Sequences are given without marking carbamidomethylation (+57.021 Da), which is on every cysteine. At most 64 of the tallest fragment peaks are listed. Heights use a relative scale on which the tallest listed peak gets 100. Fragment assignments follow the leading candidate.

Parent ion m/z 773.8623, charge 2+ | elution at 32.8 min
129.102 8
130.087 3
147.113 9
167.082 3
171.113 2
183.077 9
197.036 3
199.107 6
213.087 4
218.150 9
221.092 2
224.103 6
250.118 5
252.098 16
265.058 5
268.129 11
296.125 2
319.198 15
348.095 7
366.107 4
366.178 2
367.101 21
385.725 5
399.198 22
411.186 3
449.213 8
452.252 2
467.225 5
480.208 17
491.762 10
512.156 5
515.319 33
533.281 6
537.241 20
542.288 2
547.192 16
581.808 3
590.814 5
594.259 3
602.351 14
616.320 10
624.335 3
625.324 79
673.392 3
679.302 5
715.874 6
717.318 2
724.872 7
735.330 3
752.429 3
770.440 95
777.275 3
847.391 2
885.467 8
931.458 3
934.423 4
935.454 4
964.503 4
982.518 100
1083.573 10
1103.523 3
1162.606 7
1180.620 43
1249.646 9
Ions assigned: none
Candidate: unidentified
Neutral mass: 1545.710 Da

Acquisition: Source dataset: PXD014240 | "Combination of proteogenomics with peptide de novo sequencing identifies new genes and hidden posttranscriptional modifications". In terms of species, the sample is from Sordaria macrospora. Sample conditions: strain: R19027 (wild type); genotype: wild type; genome: PRJNA391581; material: mycelium; time: 7 days; medium: BMM liquid medium; method: trypsin digestion, pH 8. Proteins were proteolysed with trypsin.